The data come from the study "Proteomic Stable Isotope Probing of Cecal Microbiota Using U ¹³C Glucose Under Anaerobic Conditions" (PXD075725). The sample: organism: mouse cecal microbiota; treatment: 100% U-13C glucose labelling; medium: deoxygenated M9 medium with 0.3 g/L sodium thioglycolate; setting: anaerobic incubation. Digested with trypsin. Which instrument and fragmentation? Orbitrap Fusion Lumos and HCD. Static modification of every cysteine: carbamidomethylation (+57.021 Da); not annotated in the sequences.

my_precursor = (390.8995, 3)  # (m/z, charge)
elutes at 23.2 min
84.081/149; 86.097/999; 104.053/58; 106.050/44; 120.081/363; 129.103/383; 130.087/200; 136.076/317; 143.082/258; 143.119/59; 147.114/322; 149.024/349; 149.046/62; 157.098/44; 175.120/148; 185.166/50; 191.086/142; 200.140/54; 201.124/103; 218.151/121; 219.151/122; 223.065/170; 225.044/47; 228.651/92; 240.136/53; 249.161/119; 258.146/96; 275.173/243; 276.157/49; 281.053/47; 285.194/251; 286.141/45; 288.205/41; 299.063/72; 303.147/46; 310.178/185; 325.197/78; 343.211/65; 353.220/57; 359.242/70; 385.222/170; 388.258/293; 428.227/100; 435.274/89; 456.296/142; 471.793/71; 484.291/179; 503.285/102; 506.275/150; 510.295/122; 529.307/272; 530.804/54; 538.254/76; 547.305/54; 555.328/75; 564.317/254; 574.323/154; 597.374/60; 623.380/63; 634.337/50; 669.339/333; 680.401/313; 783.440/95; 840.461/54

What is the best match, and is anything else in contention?
- IDRVIADLGAK	firm, 99%

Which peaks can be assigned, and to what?
86.097 = imm L/I, 129.103 = y1-H2O, 147.114 = y1, 388.258 = y4, 529.307 = y10^2, 275.173 = y3, 130.087 = y1-NH3, 484.291 = b4, 385.222 = b3, 574.323 = y6, 84.081 = imm K-NH3, 456.296 = a4, 218.151 = y2, 201.124 = a2, 503.285 = y5, 258.146 = y3-NH3, 783.440 = b7, 471.793 = y9^2, 597.374 = b5, 200.140 = y2-H2O, 286.141 = int. DLG

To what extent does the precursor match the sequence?
The mass error is -0.1 ppm, as the calculated m/z is 390.8996.

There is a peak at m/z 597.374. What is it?
m/z 597.374 is due to b5, that is, the first 5 residues (IDRVI), charge 1+.

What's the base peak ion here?
m/z 86.097 is due to imm L/I, that is, the immonium ion of leucine or isoleucine.